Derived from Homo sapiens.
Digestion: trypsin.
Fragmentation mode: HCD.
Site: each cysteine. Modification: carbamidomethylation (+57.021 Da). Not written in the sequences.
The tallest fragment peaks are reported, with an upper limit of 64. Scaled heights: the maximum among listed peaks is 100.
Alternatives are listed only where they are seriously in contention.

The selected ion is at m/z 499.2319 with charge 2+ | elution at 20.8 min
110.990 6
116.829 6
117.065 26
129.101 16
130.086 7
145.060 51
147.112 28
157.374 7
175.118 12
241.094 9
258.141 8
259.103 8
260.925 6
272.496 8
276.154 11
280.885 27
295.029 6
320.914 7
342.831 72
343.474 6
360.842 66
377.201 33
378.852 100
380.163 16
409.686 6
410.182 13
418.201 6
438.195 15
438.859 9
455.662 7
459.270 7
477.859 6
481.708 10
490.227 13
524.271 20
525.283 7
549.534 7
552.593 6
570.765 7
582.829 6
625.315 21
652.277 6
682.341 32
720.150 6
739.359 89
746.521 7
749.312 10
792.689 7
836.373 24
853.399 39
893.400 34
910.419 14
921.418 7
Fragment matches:
- 147.11: y1
- 276.15: y2
- 377.20: y3
- 524.27: y4
- 625.32: y5
- 682.34: y6
- 739.36: y7
- 853.40: y8
- 910.42: y9
- 145.06: b2
- 259.10: b3
- 129.10: y1-H2O
- 130.09: y1-NH3
- 258.14: y2-H2O
- 836.37: y8-NH3
- 418.20: y8-H2O++
- 893.40: y9-NH3
- 241.09: b3-H2O
- 117.07: a2
- 490.23: parent-H2O++
Proposed peptide: SGNGGTFTEK [99%]
Bonds covered: 9 of 9; Protein match: cGMP-specific 3',5'-cyclic phosphodiesterase (PDE5A, O76074); Position in protein: 289-298